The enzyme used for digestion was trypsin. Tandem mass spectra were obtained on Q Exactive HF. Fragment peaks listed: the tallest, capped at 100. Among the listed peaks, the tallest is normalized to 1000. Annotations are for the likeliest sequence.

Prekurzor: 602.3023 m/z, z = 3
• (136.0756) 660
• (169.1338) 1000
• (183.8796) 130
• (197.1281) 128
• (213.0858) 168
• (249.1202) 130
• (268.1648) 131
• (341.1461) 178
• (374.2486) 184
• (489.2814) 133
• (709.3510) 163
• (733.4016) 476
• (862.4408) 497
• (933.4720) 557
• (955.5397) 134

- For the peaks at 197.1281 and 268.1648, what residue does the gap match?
  Between the peaks lies a gap of 71.0367, matching alanine (A), for which the residue mass is 71.0371.

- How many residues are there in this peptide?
  It has 16 residues.

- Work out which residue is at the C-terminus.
  K = lysine.

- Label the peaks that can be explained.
  y3 +RAK	374.2486
y4 +D	489.2814
y6 +ML	733.4016
y7 +E	862.4408
y8 +A	933.4720
b2 +PV	197.1281
b3 +A	268.1648
b7	709.3510
a2	169.1338
int(PD)	213.0858
int(PDQ)	341.1461
Y immonium	136.0756

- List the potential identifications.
  PVATPDQYAEMLDRAK (prob. 99%)

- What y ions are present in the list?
  y3, y4, y6, y7 and y8.

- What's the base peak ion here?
  m/z: 169.1338 | Ion: a2 | Description: the first 2 residues (PV), charge 1+, minus CO